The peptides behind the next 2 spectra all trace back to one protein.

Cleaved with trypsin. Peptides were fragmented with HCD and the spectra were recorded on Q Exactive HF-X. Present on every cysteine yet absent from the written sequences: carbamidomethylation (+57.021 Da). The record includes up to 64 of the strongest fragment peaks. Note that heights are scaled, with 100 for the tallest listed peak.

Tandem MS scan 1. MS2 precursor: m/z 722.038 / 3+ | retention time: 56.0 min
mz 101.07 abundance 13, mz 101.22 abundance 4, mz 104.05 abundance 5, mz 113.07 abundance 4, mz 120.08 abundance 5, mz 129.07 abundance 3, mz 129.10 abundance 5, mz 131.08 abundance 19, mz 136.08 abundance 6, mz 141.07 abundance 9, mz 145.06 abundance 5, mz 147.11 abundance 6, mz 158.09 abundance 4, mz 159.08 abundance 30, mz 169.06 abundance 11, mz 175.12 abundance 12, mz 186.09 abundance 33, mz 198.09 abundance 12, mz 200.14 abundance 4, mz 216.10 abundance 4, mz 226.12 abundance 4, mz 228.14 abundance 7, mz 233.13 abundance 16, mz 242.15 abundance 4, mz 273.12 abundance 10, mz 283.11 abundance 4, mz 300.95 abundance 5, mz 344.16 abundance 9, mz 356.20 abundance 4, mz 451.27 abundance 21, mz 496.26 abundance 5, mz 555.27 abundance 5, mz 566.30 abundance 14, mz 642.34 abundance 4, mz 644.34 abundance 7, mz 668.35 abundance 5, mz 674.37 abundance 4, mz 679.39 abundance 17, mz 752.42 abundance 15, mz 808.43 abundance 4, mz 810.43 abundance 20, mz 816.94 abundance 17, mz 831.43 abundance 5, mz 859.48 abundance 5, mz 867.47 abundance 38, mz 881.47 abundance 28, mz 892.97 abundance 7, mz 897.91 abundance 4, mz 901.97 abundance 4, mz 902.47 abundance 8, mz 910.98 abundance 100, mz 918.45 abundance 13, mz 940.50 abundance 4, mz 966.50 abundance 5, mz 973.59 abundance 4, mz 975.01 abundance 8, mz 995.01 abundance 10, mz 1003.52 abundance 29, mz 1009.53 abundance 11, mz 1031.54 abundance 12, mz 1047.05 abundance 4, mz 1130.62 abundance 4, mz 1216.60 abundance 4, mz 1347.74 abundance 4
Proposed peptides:
1. ASGQSTERPQLQAMLDYLR, probability 90%
Explained peaks:
| m/z | ion |
|---|---|
| 101.07 | Q immonium |
| 104.05 | M immonium |
| 131.08 | a2 |
| 136.08 | Y immonium |
| 141.07 | b2-H2O |
| 145.06 | int. SG |
| 158.09 | y1-NH3 |
| 159.08 | b2 |
| 175.12 | y1 |
| 198.09 | b3-H2O |
| 216.10 | b3 |
| 226.12 | int. PQ |
| 242.15 | int. QL |
| 273.12 | int. SGQ |
| 344.16 | b4 |
| 451.27 | y3 |
| 496.26 | y8-H2O^2+ |
| 566.30 | y4 |
| 642.34 | b12^2+ |
| 674.37 | y11^2+ |
| 679.39 | y5 |
| 752.42 | y12^2+ |
| 808.43 | y13-NH3^2+ |
| 810.43 | y6 |
| 816.94 | y13^2+ |
| 867.47 | y14^2+ |
| 881.47 | y7 |
| 901.97 | y15-H2O^2+ |
| 902.47 | y15-NH3^2+ |
| 910.98 | y15^2+ |
| 966.50 | y16-NH3^2+ |
| 975.01 | y16^2+ |
| 995.01 | y17-NH3^2+ |
| 1003.52 | y17^2+ |
| 1009.53 | y8 |
| 1047.05 | y18^2+ |
| 1347.74 | y11 |
Probable second peptide in the scan: ANADSSDMDEVISYLNEHR, charge 3, m/z 722.66; its peaks: b2 186.09, y4 555.27, y5 668.35, y6 831.43, y7 918.45, y8 1031.54, y9 1130.62

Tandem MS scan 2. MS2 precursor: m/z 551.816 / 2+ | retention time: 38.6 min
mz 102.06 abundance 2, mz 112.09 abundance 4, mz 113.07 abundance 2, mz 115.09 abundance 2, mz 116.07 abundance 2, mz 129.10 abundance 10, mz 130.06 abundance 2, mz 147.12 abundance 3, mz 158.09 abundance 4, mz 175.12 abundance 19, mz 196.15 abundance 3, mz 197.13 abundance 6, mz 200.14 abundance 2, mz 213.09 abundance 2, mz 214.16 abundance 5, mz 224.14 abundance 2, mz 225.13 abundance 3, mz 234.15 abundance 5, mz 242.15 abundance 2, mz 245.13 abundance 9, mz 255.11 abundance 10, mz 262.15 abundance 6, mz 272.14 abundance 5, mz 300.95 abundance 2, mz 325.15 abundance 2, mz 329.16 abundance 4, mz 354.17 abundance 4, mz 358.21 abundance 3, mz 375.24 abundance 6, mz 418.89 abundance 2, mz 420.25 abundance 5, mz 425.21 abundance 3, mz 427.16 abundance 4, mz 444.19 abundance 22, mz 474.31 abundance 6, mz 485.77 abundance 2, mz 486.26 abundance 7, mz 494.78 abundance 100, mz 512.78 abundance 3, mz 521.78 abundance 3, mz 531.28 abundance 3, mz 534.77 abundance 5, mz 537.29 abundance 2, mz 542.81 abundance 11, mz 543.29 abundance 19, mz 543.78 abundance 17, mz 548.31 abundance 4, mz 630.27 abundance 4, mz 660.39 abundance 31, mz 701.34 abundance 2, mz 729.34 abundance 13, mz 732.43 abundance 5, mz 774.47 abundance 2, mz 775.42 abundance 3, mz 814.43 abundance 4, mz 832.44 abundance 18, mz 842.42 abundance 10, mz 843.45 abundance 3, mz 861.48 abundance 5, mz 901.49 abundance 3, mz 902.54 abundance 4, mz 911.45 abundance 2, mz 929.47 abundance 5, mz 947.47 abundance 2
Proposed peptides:
1. QLEALQSVSK, probability 99%
Explained peaks:
| m/z | ion |
|---|---|
| 102.06 | E immonium |
| 129.10 | y1-H2O |
| 147.12 | y1 |
| 214.16 | a2 |
| 224.14 | b2-H2O |
| 225.13 | b2-NH3 |
| 234.15 | y2 |
| 242.15 | b2 |
| 354.17 | b3-NH3 |
| 358.21 | y7-NH3^2+ |
| 420.25 | y4 |
| 425.21 | b4-NH3 |
| 531.28 | y5-NH3 |
| 542.81 | parent-H2O^2+ |
| 548.31 | y5 |
| 732.43 | y7 |
| 861.48 | y8 |

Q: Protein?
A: Resolvase/invertase-type recombinase catalytic domain-containing protein (BN424_pb0006, A0A1Z5AYZ9, Carnobacterium maltaromaticum).

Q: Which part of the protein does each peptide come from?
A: QLEALQSVSK (19-28), ASGQSTERPQLQAMLDYLR (34-52).

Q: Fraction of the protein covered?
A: 29/196 residues (15%).